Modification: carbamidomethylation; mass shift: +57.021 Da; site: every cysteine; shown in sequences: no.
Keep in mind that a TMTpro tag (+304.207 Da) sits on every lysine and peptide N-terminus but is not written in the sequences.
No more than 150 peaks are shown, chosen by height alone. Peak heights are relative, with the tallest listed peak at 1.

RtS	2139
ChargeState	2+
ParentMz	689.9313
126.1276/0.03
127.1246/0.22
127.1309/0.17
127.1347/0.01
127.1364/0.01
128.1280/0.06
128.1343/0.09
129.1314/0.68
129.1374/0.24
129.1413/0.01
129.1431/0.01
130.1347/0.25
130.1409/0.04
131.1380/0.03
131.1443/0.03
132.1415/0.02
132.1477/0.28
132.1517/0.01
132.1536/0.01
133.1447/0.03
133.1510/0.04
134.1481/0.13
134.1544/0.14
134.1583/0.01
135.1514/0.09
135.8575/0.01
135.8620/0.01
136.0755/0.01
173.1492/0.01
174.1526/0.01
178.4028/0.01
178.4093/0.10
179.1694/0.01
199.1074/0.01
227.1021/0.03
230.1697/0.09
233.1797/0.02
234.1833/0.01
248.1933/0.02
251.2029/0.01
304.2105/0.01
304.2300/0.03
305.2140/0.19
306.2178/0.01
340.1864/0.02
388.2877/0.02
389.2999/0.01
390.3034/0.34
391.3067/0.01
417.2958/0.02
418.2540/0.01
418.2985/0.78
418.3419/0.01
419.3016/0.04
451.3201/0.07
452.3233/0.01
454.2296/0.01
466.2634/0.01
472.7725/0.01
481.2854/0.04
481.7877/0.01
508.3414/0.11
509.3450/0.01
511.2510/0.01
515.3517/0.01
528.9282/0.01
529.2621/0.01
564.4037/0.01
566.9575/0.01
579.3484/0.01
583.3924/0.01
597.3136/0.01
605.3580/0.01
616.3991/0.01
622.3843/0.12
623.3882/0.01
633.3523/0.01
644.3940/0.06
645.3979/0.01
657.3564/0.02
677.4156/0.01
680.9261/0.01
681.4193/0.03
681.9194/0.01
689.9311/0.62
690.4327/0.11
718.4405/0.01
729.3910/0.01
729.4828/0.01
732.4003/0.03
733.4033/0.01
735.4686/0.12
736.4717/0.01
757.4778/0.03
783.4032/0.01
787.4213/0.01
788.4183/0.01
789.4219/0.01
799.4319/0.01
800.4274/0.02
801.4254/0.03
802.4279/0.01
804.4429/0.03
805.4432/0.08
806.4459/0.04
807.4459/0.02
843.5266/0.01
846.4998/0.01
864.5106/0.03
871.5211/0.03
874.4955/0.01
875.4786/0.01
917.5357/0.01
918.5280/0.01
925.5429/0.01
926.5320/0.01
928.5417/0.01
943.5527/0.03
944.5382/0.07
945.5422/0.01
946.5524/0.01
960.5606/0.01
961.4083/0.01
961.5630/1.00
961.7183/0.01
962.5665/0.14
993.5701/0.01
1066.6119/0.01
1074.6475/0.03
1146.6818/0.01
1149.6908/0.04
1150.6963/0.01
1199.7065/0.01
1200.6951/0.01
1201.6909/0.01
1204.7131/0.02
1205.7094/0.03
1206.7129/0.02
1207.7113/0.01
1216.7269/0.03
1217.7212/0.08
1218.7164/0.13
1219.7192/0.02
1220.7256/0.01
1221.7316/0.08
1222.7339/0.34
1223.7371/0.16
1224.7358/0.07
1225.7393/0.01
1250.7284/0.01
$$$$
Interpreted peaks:
451.3201 y1
735.4686 y5
864.5106 y6
961.5630 y7
481.2854 y7(2+)
418.2985 b1
515.3517 b2
644.3940 b3
928.5417 b7
718.4405 y5-17
846.4998 y6-18
943.5527 y7-18
944.5382 y7-17
472.7725 y7-17(2+)
390.3034 a1
616.3991 a3
680.9261 precursor-18(2+)
681.4193 precursor-17(2+)
689.9311 precursor(2+)
199.1074 internal-PE-28
227.1021 internal-PE
511.2510 internal-PEAAAA
305.2140 whole tag
126.1276 reporter
127.1246 reporter
127.1309 reporter
127.1347 reporter
127.1364 reporter
128.1280 reporter
128.1343 reporter
129.1314 reporter
129.1374 reporter
129.1413 reporter
129.1431 reporter
130.1347 reporter
130.1409 reporter
131.1380 reporter
131.1443 reporter
132.1415 reporter
132.1477 reporter
132.1517 reporter
132.1536 reporter
133.1447 reporter
133.1510 reporter
134.1481 reporter
134.1544 reporter
134.1583 reporter
135.1514 reporter
306.2178 whole tag M+1
391.3067 a1 M+1
419.3016 b1 M+1
452.3233 y1 M+1
481.7877 y7(2+) M+1
645.3979 b3 M+1
681.9194 precursor-17(2+) M+1
690.4327 precursor(2+) M+1
736.4717 y5 M+1
945.5422 y7-17 M+1
946.5524 y7-17 M+2
962.5665 y7 M+1
Peptide call: LPEAAAAK, likely
Precursor neutral mass: 1377.848 Da

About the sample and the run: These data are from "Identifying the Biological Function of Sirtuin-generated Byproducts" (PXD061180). The sample derives from Homo sapiens. Sample conditions: strain: HCT116; material: cell lysate; extract: soluble fraction after 48-58 °C heat gradient; multiplexed treatments: water control, O-acetyl-ADP-ribose, ADP-ribose, nicotinamide, NAD, AMP (1 mM each). The peptides result from digestion with trypsin. Run on Orbitrap Fusion Lumos, fragmented with HCD.